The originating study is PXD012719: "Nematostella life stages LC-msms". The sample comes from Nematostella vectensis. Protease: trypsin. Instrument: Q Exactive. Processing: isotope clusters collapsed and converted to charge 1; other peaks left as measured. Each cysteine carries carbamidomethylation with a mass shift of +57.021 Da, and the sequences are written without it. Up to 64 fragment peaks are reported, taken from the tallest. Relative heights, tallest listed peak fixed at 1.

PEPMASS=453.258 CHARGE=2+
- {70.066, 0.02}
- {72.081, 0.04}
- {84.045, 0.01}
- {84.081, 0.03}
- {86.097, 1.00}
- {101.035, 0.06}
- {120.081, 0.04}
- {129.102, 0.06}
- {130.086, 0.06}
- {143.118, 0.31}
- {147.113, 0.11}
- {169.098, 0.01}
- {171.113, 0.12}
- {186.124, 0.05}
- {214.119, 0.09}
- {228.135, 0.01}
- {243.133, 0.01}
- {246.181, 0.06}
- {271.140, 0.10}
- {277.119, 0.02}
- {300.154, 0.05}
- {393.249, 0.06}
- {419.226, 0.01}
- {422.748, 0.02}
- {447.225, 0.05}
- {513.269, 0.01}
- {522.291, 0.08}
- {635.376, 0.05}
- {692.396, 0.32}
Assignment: (carb)-GLGLEFVK
Assignment confidence: low, 55%
Other contenders: (carb)-GIGLEFVK (very low, 30%)
The sequence fits with Ile and with Leu.
Ions assigned for the leading candidate:
72.081	imm(V)
84.045	imm(E-H2O)
84.081	imm(K-NH3)
86.097	imm(L/I)
101.035	b1
120.081	imm(F)
129.102	y1-H2O
130.086	y1-NH3
143.118	internal LG-CO
147.113	y1
171.113	internal LG
186.124	a2
214.119	b2
243.133	internal LE
246.181	y2
271.140	b3
277.119	internal EF
300.154	internal GLE
393.249	y3
447.225	internal GLEF
513.269	b5
522.291	y4
635.376	y5
692.396	y6